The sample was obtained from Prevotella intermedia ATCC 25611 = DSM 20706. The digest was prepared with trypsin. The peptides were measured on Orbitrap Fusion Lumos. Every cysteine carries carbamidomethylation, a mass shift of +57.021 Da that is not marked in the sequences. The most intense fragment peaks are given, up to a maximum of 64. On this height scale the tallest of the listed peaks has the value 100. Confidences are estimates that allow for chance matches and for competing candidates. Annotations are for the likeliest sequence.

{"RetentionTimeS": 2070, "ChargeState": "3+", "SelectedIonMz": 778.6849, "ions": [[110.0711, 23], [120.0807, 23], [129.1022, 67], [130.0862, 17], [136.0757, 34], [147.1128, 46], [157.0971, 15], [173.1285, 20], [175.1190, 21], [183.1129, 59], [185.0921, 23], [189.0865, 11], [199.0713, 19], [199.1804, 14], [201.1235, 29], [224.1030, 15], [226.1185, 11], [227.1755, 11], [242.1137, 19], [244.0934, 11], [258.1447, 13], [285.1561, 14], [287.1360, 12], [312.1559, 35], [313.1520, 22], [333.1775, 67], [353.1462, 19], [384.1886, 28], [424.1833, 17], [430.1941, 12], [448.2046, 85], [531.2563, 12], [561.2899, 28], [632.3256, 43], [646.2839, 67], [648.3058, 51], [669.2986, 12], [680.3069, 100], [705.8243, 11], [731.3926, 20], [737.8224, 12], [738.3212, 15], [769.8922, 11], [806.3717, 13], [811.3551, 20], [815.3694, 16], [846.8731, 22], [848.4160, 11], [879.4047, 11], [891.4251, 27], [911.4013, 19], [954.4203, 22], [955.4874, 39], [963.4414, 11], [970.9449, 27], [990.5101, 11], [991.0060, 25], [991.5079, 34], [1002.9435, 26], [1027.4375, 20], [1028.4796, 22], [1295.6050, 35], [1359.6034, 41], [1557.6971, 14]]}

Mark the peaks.
147.11 is y1 +K, 333.18 is y3 +GE, 448.20 is y4 +N(+0.98), 561.29 is y5 +L, 632.33 is y6 +A, 731.39 is y7 +V, 891.43 is y8 +C, 1028.48 is y9 +H, 1359.60 is y12 +PSM(+15.99), 680.31 is y12++, 737.82 is y13++ +D, 811.36 is y14++ +F, 846.87 is y15++ +A, 954.42 is y18++ +SGA, 1002.94 is y19++ +P, 201.12 is b2 +IS, 129.10 is y1-H2O, 130.09 is y1-NH3, 258.14 is y2-H2O, 430.19 is y4-H2O, 1295.61 is y12-CH4SO, 648.31 is y12-CH4SO++, 705.82 is y13-CH4SO++, 1557.70 is y14-CH4SO, 970.94 is y19-CH4SO++, 183.11 is b2-H2O, 312.16 is b3-H2O, 173.13 is a2, 157.10 is internal PS-CO, 185.09 is internal PS, 224.10 is internal PSG-H2O, 242.11 is internal PSG, 287.14 is internal SGAA, 313.15 is internal PSGA, 384.19 is internal PSGAA, 531.26 is internal PSGAAF, 110.07 is immonium H, 120.08 is immonium F, 738.32 is y13++ isotope

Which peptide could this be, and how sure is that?
ISEPSGAAFDPSM(+15.99)HCVALN(+0.98)GEK
P(correct): 95%

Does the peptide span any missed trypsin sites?
Zero.

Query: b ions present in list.
b2.